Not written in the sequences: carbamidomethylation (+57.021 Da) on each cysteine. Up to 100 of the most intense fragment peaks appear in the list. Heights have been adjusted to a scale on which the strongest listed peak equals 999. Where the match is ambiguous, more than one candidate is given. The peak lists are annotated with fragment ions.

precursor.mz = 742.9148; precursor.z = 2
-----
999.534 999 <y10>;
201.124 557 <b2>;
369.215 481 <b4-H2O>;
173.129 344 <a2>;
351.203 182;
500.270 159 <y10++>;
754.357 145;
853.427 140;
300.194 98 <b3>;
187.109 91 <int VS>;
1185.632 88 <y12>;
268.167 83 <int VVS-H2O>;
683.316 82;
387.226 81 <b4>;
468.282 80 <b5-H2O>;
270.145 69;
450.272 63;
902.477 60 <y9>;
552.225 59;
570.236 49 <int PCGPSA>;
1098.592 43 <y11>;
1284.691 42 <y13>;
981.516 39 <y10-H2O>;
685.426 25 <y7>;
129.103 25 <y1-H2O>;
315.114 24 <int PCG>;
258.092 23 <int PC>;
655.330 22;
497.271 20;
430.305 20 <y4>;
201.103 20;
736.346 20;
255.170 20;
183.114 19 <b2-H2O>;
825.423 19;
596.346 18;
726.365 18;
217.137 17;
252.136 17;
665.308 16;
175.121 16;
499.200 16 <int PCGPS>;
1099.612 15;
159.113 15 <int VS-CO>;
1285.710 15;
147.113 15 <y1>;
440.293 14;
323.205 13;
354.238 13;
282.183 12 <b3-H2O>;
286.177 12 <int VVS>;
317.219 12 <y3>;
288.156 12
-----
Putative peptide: TVVSVPCGPSALAVK (confidence 99%)
PTMs: only the fixed ones
Formula: C65H113N17O20S
Calculated monoisotopic mass: 1483.8069 Da
Error: +5.5 ppm
Explained intensity: 77%
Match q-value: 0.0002
Precursor neutral mass: 1483.815 Da
Order taken from the database: T1-V2, C7-G8, P9-A11, A13-V14

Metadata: The sample material stems from Arabidopsis thaliana. Experimental condition: strain: Col-0; genotype: wild type; material: seedlings (cotyledons); treatment: none (no lincomycin); time: 6 days after sowing; extract: soluble protein fraction. The protein sample was treated with trypsin for digestion. Analysis was carried out on Q Exactive.